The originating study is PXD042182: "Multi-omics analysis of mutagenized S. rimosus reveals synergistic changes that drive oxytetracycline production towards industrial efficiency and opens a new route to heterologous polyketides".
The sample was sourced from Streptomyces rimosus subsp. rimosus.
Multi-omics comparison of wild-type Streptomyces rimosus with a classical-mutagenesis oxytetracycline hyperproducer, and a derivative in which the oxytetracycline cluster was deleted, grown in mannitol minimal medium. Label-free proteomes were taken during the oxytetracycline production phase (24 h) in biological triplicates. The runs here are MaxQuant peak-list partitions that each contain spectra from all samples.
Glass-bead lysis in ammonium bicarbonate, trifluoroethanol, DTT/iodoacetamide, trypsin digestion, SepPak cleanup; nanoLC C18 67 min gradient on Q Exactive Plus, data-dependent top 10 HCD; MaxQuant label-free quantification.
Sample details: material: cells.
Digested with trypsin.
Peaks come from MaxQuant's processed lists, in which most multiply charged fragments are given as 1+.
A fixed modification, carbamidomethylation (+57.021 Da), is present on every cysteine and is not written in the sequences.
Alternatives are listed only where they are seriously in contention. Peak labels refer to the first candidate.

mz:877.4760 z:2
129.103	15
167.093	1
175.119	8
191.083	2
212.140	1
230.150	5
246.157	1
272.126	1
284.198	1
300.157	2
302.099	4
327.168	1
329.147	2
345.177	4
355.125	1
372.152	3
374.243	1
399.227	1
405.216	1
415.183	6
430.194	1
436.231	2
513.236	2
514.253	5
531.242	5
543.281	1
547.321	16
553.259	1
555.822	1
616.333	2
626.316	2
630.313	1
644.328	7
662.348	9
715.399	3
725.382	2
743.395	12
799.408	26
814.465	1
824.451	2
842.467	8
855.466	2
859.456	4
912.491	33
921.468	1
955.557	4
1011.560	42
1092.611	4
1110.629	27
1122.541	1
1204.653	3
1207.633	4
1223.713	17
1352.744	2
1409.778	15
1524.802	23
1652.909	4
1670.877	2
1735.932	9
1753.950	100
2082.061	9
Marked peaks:
175.12  y1 +R
246.16  y2 +A
547.32  y5 +TSL
662.35  y6 +D
799.41  y7 +H
912.49  y8 +L
1011.56  y9 +V
1110.63  y10 +V
555.82  y10++
1223.71  y11 +L
1352.74  y12 +E
1409.78  y13 +G
1524.80  y14 +D
1652.91  y15 +K
230.15  b2 +TK
345.18  b3 +D
531.24  b5 +GE
644.33  b6 +L
743.40  b7 +V
842.47  b8 +V
1092.61  b10 +LH
1207.63  b11 +D
212.14  b2-H2O
327.17  b3-H2O
513.24  b5-H2O
626.32  b6-H2O
725.38  b7-H2O
824.45  b8-H2O
616.33  a6
715.40  a7
814.47  a8
1753.95  parent
300.16  int. GEL
302.10  int. DGE
399.23  int. GELV
415.18  int. DGEL
430.19  int. KDGE
Hits:
1) TKDGELVVLHDTSLAR (confidence 99%)
Molecular formula: C75H128N22O26
Bond coverage: 13 of 15
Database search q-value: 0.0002
Order not shown by the fragments: T12-L14